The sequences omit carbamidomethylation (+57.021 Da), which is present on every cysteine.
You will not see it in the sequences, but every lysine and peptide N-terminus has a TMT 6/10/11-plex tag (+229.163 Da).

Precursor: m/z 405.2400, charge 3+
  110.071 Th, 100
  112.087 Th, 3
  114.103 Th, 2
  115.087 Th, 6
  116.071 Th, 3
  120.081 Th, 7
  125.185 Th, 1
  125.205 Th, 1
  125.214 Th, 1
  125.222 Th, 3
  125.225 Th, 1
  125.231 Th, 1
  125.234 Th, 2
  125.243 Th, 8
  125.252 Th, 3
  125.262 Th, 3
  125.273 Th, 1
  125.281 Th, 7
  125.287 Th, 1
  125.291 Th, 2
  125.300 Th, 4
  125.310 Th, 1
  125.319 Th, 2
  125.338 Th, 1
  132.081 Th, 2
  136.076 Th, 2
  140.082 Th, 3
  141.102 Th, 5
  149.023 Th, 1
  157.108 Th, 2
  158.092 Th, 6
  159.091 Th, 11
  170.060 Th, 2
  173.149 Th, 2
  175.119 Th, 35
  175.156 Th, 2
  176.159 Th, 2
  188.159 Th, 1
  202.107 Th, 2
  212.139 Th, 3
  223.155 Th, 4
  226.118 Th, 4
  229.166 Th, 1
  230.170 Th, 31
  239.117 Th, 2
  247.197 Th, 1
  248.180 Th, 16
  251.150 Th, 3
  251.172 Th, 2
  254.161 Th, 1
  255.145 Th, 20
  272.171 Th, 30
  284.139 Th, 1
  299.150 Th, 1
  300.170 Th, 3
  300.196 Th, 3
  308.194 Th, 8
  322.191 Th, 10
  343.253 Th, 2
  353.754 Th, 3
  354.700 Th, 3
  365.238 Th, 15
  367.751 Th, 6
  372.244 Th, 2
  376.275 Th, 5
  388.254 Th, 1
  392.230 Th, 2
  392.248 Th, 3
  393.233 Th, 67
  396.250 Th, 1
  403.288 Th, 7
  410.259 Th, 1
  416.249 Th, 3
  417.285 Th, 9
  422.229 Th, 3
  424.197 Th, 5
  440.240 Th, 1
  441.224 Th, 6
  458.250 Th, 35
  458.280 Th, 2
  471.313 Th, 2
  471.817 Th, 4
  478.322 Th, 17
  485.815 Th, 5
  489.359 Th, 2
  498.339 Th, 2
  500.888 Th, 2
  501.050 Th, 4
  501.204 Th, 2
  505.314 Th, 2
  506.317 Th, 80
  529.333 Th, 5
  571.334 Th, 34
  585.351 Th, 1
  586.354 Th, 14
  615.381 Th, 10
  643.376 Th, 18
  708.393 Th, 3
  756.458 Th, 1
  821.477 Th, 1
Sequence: YLHIWPR
Probability correct: 99%
PTMs: only the fixed ones
Calculated mass: 1212.6971 Da
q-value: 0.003
Source protein: Kynurenine 3-monooxygenase (KMO, A0A8C4ZA76)
Location: 220-226
Protein's organism: Gadus morhua
Order not fixed by the main ion series: none
Fragment matches: immonium H at 110.071, immonium R-NH3 at 112.087, immonium Y at 136.076, y1-H2O at 157.108, y1-NH3 at 158.092, immonium W at 159.091, y1 at 175.119, LH-CO internal at 223.155, whole tag at 230.170, LH internal at 251.150, y2-H2O at 254.161, y2-NH3 at 255.145, y2 at 272.171, WP internal at 284.139, IW internal at 300.170, b3^2+ at 322.191, y5^2+ at 354.700, a1 at 365.238, b1 at 393.233, y3-H2O at 440.240, y3-NH3 at 441.224, y3 at 458.250, a2 at 478.322, b2 at 506.317, y4 at 571.334, a3 at 615.381, b3 at 643.376, y5 at 708.393, b4 at 756.458, y6 at 821.477

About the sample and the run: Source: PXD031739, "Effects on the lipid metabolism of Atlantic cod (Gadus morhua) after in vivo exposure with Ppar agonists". The sample was obtained from Gadus morhua. The sample: material: liver. Protease: trypsin. Instrument: Q Exactive (fragmentation by HCD).